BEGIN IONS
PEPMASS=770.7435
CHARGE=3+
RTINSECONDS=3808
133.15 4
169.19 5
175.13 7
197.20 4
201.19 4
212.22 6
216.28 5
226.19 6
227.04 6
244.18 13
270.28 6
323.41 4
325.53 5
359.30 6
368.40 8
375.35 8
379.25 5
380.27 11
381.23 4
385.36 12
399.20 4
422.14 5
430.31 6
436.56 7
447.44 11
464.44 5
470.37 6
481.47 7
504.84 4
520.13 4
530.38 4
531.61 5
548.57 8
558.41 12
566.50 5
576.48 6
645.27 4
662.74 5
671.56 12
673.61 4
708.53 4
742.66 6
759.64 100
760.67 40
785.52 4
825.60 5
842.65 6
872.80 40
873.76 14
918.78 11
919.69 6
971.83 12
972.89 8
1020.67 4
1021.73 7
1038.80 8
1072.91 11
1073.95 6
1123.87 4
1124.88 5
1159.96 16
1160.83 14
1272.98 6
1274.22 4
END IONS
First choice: NEDAQINGPVISTVIPNYPIR, probability 0.99
Molecular formula: C102H164N28O33 | Precursor error: +3.1 ppm | Cleavages seen: 16 of 20 | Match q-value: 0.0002 | Order taken from the database: N1-E2, P9-V10, P19-R21
Ion assignments: 385.36: y3, 548.57: y4, 662.74: y5, 759.64: y6, 380.27: y6(2+), 872.80: y7, 971.83: y8, 1072.91: y9, 1159.96: y10, 1272.98: y11, 244.18: b2, 359.30: b3, 430.31: b4, 558.41: b5, 671.56: b6, 785.52: b7, 842.65: b8, 1038.80: b10, 520.13: b10(2+), 576.48: b11(2+), 531.61: y4-17, 742.66: y6-17, 1020.67: b10-18, 760.67: y6+i, 873.76: y7+i, 972.89: y8+i, 1073.95: y9+i

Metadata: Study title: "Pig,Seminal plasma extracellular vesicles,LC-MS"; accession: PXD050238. Sample organism: Sus scrofa domesticus. The sample: strain: Yorkshire; material: seminal plasma extracellular vesicles; extract: ultracentrifugation-isolated vesicles, urea lysis, FASP trypsin digest. The proteins had been digested by trypsin. Fragmentation by HCD; spectra measured on Orbitrap Fusion. Low-resolution MS/MS; allow 0.5 m/z on fragment masses.